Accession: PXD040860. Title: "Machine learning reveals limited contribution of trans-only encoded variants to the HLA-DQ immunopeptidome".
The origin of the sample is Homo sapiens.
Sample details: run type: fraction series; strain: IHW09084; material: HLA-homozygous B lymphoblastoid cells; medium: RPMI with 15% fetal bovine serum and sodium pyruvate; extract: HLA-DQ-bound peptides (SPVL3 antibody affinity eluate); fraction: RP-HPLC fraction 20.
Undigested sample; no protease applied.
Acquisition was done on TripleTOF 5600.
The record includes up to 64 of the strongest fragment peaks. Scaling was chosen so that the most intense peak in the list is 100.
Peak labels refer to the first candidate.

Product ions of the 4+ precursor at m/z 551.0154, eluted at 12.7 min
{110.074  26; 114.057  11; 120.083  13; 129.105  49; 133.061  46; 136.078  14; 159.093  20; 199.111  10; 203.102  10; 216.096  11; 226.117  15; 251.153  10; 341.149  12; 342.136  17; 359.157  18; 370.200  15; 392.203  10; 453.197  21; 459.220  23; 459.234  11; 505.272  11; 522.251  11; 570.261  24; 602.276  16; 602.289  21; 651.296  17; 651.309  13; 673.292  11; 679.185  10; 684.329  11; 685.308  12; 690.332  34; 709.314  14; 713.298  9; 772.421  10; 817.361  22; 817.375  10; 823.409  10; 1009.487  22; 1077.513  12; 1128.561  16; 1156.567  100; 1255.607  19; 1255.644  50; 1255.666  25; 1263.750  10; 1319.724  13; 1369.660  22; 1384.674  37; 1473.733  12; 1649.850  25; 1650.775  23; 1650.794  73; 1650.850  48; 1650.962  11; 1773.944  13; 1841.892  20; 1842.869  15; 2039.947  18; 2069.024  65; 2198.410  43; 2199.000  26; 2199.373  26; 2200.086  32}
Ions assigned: y1 133.06; y3 359.16; y5 602.28; y7 817.38; b7 823.41; b8 1009.49; b9 1156.57; b10 1255.64; b11 1384.67; b15 1842.87; b17 2069.02; b17^3+ 690.33; y3-18 341.15; y3-17 342.14; y6-17 713.30; y16-17 2039.95; b4-18 392.20; b11-17^2+ 684.33; int SQ 216.10; int SQKD 459.22; imm(H) 110.07; imm(F) 120.08; imm(Y) 136.08; imm(W) 159.09
Call: GSKHLHYWFVESQKDPEN (90%)
Mods: none
Error: -0.6 ppm
Explained intensity: 43%
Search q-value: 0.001
Protein match: Lysosomal protective protein (CTSA, P10619)
Location: 58-75
Neutral mass: 2200.032 Da